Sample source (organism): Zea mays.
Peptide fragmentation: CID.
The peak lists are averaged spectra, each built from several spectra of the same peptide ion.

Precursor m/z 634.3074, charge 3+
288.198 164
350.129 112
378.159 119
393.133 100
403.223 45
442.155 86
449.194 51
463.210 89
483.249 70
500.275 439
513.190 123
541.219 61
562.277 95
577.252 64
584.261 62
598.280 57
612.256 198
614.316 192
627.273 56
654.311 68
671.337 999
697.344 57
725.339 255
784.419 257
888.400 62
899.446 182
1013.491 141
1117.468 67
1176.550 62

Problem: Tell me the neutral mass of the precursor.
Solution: Computed: 1899.900 Da. Method: (m/z − 1.00728) × 3.

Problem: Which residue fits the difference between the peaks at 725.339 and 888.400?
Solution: The match is tyrosine (Y): gap 163.061, residue mass 163.063.

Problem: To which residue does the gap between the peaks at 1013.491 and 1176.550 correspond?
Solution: Gap 163.059: tyrosine (Y), residue mass 163.063.

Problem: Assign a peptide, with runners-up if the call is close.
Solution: VYDYALYNDLGNPDLR
Estimated probability: 99%

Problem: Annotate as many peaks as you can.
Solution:
y2	288.198
int. DYA	350.129
b3	378.159
int. YND	393.133
y3	403.223
int. YDY	442.155
int. DYAL	463.210
y4-NH3	483.249
y4	500.275
int. YDYA	513.190
b4	541.219
a5	584.261
b5	612.256
y5	614.316
y6-NH3	654.311
y6	671.337
a6	697.344
b6	725.339
y7	784.419
b7	888.400
y8	899.446
y9	1013.491
b9	1117.468
y10	1176.550